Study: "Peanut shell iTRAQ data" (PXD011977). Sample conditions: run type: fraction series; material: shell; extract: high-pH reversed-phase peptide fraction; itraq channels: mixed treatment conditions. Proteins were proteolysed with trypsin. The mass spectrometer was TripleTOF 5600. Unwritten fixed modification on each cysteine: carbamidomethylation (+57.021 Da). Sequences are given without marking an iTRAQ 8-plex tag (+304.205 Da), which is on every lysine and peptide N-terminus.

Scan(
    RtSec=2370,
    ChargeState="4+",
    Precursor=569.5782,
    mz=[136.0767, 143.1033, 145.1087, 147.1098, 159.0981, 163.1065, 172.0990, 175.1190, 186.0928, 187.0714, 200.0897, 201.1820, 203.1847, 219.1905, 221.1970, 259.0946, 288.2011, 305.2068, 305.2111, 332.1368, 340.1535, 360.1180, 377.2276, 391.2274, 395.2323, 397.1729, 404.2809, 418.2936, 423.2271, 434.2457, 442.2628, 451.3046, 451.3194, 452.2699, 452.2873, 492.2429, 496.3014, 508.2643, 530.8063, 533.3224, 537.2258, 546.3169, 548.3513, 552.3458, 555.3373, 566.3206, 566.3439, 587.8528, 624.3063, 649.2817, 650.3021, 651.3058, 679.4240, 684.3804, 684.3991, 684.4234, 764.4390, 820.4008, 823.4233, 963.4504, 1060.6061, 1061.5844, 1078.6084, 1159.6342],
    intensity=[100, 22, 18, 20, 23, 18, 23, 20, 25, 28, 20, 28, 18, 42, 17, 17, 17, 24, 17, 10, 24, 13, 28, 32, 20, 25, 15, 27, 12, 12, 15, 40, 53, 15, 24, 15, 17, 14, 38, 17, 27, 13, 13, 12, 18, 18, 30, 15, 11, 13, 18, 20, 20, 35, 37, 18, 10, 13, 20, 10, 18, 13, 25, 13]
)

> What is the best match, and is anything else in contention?
HLEPPLSIYLELDK
Reliability: 99%

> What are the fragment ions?
Imm-Y 136.0767, cleaved tag 305.2111, b4++ 391.2274, b1+ 442.2628, y1+ 451.3194, y5-H2O++ 452.2699, b6++ 496.3014, b7-H2O++ 530.8063, y2+ 566.3439, y3+ 679.4240, b3+ 684.3991, b7-H2O+ 1060.6061, b7+ 1078.6084

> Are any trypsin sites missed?
Zero.

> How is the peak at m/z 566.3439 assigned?
The signal at m/z 566.3439 corresponds to y2+, namely the last 2 residues (DK), charge 1+.